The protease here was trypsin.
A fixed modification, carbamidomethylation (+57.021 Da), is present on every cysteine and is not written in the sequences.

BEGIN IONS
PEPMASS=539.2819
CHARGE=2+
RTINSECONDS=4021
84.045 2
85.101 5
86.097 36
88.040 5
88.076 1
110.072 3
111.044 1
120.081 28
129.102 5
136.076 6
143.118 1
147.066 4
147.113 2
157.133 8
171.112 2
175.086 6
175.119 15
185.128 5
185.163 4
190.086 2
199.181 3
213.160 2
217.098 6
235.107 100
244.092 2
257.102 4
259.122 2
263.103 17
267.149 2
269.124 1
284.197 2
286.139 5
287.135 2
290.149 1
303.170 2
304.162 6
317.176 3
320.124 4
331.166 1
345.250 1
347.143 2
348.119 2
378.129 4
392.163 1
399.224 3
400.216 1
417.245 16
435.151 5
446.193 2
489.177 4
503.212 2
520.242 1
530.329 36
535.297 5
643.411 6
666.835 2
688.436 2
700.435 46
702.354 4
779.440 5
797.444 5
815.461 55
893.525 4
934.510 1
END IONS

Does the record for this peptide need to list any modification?
Nope.

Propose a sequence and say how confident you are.
1) DFDGLLIER (0.99)

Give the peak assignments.
84.045 imm. E-H2O | 86.097 imm. L/I | 88.040 a1 | 120.081 imm. F | 143.118 internal GL-CO | 171.112 internal GL | 175.119 y1 | 235.107 a2 | 263.103 b2 | 284.197 internal GLL | 286.139 internal DGL | 287.135 y2-NH3 | 304.162 y2 | 320.124 internal FDG | 378.129 b3 | 399.224 internal DGLL | 400.216 y3-NH3 | 417.245 y3 | 435.151 b4 | 530.329 y4 | 643.411 y5 | 700.435 y6 | 797.444 y7-H2O | 815.461 y7